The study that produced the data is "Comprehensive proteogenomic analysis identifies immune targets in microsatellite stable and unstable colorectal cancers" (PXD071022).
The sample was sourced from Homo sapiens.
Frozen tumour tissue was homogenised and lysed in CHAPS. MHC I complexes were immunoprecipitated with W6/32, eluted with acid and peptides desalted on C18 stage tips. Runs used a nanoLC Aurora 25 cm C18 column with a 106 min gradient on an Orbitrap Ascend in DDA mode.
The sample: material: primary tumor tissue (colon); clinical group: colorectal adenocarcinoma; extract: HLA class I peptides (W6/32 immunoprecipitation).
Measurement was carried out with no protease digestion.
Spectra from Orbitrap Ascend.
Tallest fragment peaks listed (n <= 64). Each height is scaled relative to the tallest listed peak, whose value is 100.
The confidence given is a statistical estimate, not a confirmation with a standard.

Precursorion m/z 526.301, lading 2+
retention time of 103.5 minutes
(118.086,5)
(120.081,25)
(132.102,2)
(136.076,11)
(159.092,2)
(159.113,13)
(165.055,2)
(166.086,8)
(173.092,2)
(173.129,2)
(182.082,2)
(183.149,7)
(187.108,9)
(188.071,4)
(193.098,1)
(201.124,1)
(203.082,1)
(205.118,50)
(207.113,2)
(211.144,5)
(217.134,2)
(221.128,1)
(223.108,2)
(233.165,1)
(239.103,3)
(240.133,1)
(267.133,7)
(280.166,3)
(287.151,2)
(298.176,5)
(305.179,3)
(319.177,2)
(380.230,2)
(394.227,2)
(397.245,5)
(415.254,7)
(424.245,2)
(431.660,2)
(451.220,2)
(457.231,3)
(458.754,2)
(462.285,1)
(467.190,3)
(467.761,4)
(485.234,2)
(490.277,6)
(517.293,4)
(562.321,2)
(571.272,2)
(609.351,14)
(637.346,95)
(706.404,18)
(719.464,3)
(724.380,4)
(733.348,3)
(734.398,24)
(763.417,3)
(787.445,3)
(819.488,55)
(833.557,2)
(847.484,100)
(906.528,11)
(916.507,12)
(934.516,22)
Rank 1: FRSVFPLSV (98%)
Modifications: none
Chemical formula: C51H78N12O12
Intensity explained: 81%
Bond coverage: 5 of 8
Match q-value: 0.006
Protein: Protein unc-13 homolog D (UNC13D, Q70J99)
Species: Homo sapiens
Measured neutral mass: 1050.587 Da
Order taken from the database: F1-V4
Peaks accounted for: y1 (118.086), y2 (205.118), y4 (415.254), y5 (562.321), b4 (490.277), b5 (637.346), b5 2+ (319.177), b6 (734.398), b7 (847.484), b7 2+ (424.245), b8 (934.516), b8 2+ (467.761), y2-H2O (187.108), y4-H2O (397.245), b2-NH3 (287.151), b8-H2O (916.507), b8-H2O 2+ (458.754), a4 (462.285), a5 (609.351), a6 (706.404), a7 (819.488), precursor-H2O 2+ (517.293), int(LS-CO) (173.129), int(PL-CO) (183.149), int(LS) (201.124), int(PL) (211.144), int(PLS-H2O) (280.166), int(PLS) (298.176), imm. F (120.081)